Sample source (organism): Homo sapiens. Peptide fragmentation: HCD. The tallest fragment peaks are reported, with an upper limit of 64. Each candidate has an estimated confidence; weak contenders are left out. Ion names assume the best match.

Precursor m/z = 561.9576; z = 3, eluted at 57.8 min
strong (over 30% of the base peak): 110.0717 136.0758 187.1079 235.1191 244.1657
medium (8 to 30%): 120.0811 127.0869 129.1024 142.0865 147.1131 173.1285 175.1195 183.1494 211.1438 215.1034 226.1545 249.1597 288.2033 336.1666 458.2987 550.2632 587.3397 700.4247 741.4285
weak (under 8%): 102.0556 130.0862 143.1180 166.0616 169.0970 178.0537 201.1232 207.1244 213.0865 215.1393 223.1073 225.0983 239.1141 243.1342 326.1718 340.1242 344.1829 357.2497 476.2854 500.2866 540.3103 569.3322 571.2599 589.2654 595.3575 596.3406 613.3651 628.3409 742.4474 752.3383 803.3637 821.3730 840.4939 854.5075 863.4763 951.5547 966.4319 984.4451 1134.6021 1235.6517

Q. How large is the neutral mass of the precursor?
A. Neutral mass = 3 × (m/z − 1.00728) = 1682.851 Da.

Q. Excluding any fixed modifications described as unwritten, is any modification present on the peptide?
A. Yes. The peptide carries the following: deamidation on N1.

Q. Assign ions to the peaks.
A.
mz,ion
102.0556,imm. E
110.0717,imm. H
129.1024,y1-H2O+
130.0862,y1-NH3+
136.0758,imm. Y
147.1131,y1+
183.1494,internal-LP-CO
187.1079,a2+
207.1244,internal-PH-CO
211.1438,internal-LP
215.1034,b2+
215.1393,internal-TL
226.1545,y2-H2O+
235.1191,internal-PH
239.1141,internal-HT
243.1342,internal-IE
244.1657,y2+
326.1718,internal-IET-H2O
336.1666,internal-PHT
344.1829,internal-IET
357.2497,y3+
458.2987,y4+
550.2632,b5+
569.3322,y5-H2O+
587.3397,y5+
700.4247,y6+
803.3637,b8-H2O+
821.3730,b8+
966.4319,b9-H2O+
984.4451,b9+
1134.6021,y10+
1235.6517,y11+

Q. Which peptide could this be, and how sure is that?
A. N(+0.98)VPHTPSSYIETLPK
Confidence: high, 99%
Lower-ranked matches: none in contention

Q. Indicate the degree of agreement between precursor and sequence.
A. Against the calculated m/z of 561.9578, the error is -0.3 ppm.

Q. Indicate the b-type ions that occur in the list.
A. b2, b5, b8 and b9.

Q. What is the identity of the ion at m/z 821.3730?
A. The peak at m/z 821.3730 belongs to b8+, i.e. the first 8 residues (NVPHTPSS), charge 1+.